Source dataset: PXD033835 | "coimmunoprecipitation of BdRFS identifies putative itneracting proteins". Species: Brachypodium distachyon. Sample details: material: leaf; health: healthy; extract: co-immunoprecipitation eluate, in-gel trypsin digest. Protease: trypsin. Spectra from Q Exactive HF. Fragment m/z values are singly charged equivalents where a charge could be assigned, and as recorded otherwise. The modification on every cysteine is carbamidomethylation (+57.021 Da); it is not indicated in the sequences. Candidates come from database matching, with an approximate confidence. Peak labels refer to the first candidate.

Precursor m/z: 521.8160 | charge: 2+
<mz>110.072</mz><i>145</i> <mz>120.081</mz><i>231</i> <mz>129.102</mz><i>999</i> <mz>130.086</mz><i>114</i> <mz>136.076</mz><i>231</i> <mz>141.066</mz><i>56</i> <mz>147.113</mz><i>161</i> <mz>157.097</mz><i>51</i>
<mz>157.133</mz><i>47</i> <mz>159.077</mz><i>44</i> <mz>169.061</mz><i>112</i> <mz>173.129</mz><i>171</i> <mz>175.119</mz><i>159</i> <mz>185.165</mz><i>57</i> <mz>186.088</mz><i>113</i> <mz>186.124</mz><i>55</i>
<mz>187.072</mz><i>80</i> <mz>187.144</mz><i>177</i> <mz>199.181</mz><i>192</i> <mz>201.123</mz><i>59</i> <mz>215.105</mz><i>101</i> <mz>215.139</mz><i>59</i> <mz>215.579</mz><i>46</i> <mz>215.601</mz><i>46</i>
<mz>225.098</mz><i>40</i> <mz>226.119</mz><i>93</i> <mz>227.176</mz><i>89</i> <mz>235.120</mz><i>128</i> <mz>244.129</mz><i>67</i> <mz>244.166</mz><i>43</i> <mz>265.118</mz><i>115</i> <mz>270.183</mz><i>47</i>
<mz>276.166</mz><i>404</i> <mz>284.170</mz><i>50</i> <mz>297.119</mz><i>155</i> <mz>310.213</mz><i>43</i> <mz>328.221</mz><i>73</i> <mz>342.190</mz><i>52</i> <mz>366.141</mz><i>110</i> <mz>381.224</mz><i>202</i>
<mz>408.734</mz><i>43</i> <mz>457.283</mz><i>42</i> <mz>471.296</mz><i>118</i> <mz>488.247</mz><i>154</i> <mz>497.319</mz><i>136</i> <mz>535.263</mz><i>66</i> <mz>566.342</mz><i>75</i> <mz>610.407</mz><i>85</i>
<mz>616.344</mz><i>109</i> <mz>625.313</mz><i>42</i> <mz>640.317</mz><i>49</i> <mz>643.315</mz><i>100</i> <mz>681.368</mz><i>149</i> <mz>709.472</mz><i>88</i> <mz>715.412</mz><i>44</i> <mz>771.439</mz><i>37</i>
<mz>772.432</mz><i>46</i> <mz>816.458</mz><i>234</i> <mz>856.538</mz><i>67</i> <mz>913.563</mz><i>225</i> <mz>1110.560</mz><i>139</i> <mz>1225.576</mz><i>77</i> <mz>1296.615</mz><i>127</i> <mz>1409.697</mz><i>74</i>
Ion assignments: 175.12 is y(1) | 276.17 is y(2) | 488.25 is y(4) | 616.34 is y(5) | 715.41 is y(6) | 816.46 is y(7) | 408.73 is y(7)^2 | 227.18 is b(2) | 328.22 is b(3) | 310.21 is b(3)-H2O | 199.18 is a(2)
Best match: LITVKPDTR
Posterior probability: 0.99
Modified residues: none
Elemental formula: C46H83N13O14
Monoisotopic mass: 1041.6182 Da
Cleavages seen: 6 of 8
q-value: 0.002
Organism: Brachypodium distachyon